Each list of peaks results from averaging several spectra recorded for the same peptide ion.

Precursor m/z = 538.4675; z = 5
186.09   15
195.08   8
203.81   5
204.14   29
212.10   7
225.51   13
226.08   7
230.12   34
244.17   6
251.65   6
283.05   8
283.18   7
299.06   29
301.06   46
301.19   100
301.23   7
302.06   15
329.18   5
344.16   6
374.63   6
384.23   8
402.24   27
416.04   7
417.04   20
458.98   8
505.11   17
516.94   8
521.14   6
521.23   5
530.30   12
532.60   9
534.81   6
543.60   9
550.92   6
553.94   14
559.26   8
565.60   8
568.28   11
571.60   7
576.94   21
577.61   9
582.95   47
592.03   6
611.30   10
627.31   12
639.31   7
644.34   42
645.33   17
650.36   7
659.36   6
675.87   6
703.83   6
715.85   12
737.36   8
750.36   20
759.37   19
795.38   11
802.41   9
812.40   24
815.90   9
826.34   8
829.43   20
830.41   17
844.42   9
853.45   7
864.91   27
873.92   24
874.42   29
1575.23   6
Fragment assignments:
204.14 y2
301.19 y3
402.24 y4
530.30 y5
644.34 y6
829.43 y8
230.12 b2
826.34 b8
703.83 b13²⁺
553.94 b16³⁺
873.92 b17²⁺
582.95 b17³⁺
283.18 y3-H2O
384.23 y4-H2O
627.31 y6-NH3
812.40 y8-NH3
212.10 b2-H2O
864.91 b17-H2O²⁺
186.09 GQ internal
344.16 NQT internal
874.42 b17²⁺+i
Peptide matches:
* TQDATHGN[Deamidated]SLSHRVPGSIGQNQTPGK | 0.90
Chemical formula: C110H178N38O41
Explained intensity: 49%
Cleavages seen: 11 of 25
Protein match: Large ribosomal subunit protein uL3 (rplC, P60438)
Residues: 129-154
Order taken from the database: T1-Q2, D3-N8, S9-R13, V14-G16, G19-Q20, G25-K26

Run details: Sample organism: Escherichia coli. Which fragmentation method? HCD.